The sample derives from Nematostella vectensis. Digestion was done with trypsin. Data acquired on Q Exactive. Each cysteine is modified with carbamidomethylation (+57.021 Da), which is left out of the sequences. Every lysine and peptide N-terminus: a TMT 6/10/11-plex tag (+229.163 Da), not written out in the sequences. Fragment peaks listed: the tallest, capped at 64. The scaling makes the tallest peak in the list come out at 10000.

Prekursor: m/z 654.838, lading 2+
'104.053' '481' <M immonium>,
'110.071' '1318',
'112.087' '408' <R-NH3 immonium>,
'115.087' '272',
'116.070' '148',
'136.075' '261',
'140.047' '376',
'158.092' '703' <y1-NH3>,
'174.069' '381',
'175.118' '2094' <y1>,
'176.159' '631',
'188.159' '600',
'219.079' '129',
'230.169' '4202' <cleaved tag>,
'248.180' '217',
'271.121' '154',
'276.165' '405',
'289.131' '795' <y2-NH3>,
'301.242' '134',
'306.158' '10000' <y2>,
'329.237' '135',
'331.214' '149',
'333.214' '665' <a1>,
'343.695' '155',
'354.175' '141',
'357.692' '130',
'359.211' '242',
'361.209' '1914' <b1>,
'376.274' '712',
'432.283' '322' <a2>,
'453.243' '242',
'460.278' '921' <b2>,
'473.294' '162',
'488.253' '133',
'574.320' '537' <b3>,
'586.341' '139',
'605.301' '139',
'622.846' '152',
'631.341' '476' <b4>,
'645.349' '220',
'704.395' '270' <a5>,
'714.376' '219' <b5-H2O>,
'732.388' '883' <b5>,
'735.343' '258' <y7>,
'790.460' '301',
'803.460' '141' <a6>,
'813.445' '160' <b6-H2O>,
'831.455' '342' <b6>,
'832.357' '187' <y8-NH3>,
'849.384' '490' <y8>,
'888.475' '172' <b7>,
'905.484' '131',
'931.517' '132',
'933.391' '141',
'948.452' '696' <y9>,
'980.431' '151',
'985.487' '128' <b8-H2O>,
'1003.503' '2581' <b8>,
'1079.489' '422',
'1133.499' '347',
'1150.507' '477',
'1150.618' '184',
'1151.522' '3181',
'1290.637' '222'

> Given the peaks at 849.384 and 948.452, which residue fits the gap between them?
The residue matching the gap of 99.068 is valine (V), residue mass 99.068.

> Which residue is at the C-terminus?
R = arginine.

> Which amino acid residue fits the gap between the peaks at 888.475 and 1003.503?
Gap of 115.028 observed, consistent with residue mass 115.027 for aspartate (D).

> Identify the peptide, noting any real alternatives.
1) MVNGTVGDMR (0.90)

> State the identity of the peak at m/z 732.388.
Ion b5 is the peak at m/z 732.388: the first 5 residues (MVNGT), charge 1+.

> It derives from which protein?
T-complex protein 1 subunit beta (NEMVEDRAFT_v1g191440, A7SMT1), residues 478 to 487; it is shared, with other genes numbering 2.

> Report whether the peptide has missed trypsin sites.
No.